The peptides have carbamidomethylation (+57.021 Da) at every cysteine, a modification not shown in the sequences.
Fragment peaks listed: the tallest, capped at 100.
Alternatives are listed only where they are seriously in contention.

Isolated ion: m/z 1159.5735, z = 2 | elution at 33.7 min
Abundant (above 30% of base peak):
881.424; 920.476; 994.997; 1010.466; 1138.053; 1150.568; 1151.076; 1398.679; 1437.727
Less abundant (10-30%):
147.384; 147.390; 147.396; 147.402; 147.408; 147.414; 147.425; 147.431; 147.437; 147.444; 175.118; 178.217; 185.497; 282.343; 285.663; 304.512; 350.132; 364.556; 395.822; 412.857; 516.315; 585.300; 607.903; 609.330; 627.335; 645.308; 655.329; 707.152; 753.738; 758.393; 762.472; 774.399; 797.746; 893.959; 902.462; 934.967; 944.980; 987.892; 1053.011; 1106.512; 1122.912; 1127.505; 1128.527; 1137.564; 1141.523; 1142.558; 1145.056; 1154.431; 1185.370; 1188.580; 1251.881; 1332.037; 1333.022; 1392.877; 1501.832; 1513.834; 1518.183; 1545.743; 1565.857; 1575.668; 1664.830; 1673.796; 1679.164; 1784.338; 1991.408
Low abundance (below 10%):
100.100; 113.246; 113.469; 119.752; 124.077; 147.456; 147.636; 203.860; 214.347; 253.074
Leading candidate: TLDTTLQFPYKEPEHSAGQR - 0.90
Mods: none
Formula: C102H156N28O34
Intensity explained: 39%
Neutral mass: 2317.132 Da
Order taken from the database: T1-D3, T4-L6, P9-K11, P13-E14, H15-Q19
Fragment assignments: {"parent-H2O^2 isotope": 1151.076, "y12": 1398.679, "y17^2": 994.997, "parent-H2O^2": 1150.568, "y8": 881.424, "b12": 1437.727, "y9": 1010.466, "b8": 920.476, "y13": 1545.743, "b6-H2O": 627.335, "b8-H2O": 902.462, "y6": 655.329, "y14": 1673.796, "y1": 175.118}

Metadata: Conditions of this sample: run type: standard. Fragmented using HCD. No biological sample was used; the peptides were synthesised.